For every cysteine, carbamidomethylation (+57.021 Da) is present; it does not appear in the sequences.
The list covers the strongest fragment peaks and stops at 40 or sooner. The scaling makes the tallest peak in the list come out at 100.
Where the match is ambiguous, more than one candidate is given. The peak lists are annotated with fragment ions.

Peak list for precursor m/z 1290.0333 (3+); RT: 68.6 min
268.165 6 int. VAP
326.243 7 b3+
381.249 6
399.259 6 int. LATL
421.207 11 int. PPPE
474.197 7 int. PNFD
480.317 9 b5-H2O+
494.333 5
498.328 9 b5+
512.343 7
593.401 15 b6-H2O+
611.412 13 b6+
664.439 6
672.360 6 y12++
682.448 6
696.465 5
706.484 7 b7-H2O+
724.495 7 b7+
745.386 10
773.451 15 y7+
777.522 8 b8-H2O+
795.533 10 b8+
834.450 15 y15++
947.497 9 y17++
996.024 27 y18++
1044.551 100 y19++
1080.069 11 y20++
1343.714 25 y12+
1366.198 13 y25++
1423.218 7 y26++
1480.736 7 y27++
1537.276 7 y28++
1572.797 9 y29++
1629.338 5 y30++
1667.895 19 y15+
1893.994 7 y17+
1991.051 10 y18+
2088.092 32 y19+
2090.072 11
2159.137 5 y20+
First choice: LVLATLLALDNPNFDVAPPPEPQVPEKTDTGVLVER, 90%
PTMs: none | Chemical formula: C175H283N43O55 | Error: +2.9 ppm | Cleavages seen: 15 of 35 | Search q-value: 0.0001 | Measured neutral mass: 3867.078 Da

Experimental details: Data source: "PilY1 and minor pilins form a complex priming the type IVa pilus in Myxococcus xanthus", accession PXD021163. The origin of the sample is Myxococcus xanthus DK 1622. Sample details: strain: DK1622 derivative. The peptides come from proteins digested with trypsin. Tandem mass spectra were obtained on Q Exactive.